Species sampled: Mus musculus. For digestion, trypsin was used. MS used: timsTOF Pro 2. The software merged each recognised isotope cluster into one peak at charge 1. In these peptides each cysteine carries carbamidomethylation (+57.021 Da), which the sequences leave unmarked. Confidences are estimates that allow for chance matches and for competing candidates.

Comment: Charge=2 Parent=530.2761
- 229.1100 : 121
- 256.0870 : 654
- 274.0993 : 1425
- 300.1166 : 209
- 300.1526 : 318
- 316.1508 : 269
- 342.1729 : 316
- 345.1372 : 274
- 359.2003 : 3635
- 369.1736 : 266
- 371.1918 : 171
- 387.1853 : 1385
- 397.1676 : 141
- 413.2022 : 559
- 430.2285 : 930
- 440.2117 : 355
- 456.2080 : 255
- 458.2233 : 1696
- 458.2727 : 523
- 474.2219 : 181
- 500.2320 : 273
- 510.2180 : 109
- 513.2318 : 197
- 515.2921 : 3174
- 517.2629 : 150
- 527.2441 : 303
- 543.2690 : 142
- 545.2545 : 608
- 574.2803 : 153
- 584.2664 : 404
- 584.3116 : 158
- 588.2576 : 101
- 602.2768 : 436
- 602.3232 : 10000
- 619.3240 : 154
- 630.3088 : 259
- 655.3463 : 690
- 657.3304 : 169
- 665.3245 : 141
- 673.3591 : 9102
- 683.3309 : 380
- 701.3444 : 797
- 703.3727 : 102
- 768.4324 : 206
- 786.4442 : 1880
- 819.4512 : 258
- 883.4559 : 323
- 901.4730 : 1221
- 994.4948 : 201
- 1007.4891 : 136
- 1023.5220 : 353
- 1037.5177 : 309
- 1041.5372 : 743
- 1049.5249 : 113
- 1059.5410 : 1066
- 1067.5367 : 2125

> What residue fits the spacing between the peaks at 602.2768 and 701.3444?
The gap is 99.0676, which matches valine (V), residue mass 99.0684.

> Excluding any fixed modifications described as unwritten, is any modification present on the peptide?
None.

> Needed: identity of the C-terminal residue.
Arginine, i.e. R.

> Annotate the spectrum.
359.2003,y3
458.2727,y4
515.2921,y5
602.3232,y6
673.3591,y7
786.4442,y8
901.4730,y9
274.0993,b3
387.1853,b4
458.2233,b5
545.2545,b6
602.2768,b7
701.3444,b8
342.1729,y3-NH3
584.3116,y6-H2O
655.3463,y7-H2O
768.4324,y8-H2O
883.4559,y9-H2O
369.1736,b4-H2O
440.2117,b5-H2O
527.2441,b6-H2O
584.2664,b7-H2O
683.3309,b8-H2O
430.2285,a5
517.2629,a6
574.2803,a7
1059.5410,p
300.1526,internal DLA
316.1508,internal SDL

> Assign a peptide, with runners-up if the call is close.
ASDLASGVPSR (confident, 99%)

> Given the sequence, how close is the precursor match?
The error is +1.9 ppm, given a calculated m/z of 530.2751.